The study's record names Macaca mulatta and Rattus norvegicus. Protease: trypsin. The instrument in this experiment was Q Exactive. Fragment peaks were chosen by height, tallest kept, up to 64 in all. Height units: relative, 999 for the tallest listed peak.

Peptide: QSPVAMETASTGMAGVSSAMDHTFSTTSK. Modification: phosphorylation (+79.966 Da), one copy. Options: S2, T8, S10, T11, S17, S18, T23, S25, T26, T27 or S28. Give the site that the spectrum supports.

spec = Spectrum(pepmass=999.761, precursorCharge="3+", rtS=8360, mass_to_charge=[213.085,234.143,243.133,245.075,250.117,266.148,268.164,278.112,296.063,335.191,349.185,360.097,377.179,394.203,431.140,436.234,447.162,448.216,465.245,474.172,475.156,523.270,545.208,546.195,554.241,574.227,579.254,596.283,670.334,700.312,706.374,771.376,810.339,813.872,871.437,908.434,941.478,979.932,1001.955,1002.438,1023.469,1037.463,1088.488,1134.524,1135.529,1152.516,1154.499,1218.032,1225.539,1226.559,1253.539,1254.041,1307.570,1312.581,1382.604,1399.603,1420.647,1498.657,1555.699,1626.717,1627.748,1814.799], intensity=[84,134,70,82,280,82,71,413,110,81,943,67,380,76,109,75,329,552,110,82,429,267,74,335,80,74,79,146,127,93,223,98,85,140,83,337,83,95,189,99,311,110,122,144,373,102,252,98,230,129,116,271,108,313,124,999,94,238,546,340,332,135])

The modification is located at S2, i.e. QS[+79.9663]PVAMETASTGMAGVSSAMDHTFSTTSK. For b2 at 296.063, y23++ at 1152.516 and y25++ at 1253.539, S2 gives a match and placement on T8 gives none. It is S2, and not S10, that fits y20++ at 1001.955, y21++ at 1037.463 and y25++ at 1253.539. Judged by y20++ at 1001.955, y21++ at 1037.463 and y25++ at 1253.539, the fit is to S2 and not to T11.

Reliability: near certain, 99%
Assigned peaks:
1399.603	y13
1555.699	y15
475.156	b4-NH3
1626.717	y16
908.434	y8
546.195	b5-NH3
1312.581	y12
1023.469	y9
1254.041	y25++ 13C
523.270	y5
1154.499	y10
1498.657	y14
1225.539	y11
1001.955	y20++
596.283	b6-H3PO4
813.872	y16++
1814.799	y18
234.143	y2
670.334	y6
1382.604	y13-NH3
1253.539	y25++
1037.463	y21++
296.063	b2
465.245	b5-H3PO4
1152.516	y23++
1218.032	y24++
771.376	y7
700.312	y13++
474.172	b4-H2O
335.191	y3
394.203	b4-H3PO4
436.234	y4
545.208	b5-H2O
268.164	PVA internal